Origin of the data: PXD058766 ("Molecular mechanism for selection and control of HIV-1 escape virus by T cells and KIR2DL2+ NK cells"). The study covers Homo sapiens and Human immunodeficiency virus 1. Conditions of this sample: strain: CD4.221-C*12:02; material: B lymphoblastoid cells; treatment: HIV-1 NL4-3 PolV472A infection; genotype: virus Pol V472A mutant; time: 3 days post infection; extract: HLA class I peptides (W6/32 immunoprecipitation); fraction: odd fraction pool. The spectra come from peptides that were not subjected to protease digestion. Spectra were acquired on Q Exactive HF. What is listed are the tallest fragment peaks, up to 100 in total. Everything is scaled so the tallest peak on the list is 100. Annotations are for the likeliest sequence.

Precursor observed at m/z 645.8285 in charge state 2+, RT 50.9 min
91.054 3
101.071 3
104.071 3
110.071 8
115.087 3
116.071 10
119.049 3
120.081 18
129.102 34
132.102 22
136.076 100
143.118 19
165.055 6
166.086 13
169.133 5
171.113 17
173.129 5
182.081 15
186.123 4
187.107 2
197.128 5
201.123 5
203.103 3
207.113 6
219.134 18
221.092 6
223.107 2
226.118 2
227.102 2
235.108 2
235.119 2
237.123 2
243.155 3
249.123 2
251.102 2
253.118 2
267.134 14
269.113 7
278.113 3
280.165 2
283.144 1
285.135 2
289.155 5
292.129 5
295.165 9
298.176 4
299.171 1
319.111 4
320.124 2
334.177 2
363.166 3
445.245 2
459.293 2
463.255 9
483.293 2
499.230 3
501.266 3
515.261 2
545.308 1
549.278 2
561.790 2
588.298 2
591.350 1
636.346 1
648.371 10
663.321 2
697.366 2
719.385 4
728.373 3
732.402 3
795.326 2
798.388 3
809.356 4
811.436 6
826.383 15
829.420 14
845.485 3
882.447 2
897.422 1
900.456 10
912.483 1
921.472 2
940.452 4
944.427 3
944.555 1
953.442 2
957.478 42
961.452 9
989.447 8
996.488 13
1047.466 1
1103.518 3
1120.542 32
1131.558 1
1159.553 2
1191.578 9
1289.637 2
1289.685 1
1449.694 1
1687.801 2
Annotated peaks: 132.102 = y(1) | 136.076 = imm Y | 143.118 = a(2) | 171.113 = b(2) | 207.113 = internal AY-CO | 221.092 = internal YG | 235.108 = internal AY | 278.113 = internal YN | 292.129 = internal AYG | 295.165 = y(2) | 334.177 = b(3) | 363.166 = internal AYGA | 719.385 = b(7) | 728.373 = y(5) | 829.420 = y(6) | 882.447 = b(8) | 900.456 = y(7) | 940.452 = y(8)-NH3 | 957.478 = y(8) | 996.488 = b(9) | 1103.518 = y(9)-NH3 | 1120.542 = y(9) | 1131.558 = a(10) | 1159.553 = b(10) | 1191.578 = y(10)
Plausible peptides:
1. VAYGATRYNYL (prob. 99%)
PTMs: none
Chemical formula: C60H87N15O17
Calculated mass: 1289.6404 Da
Mass error: +1.6 ppm
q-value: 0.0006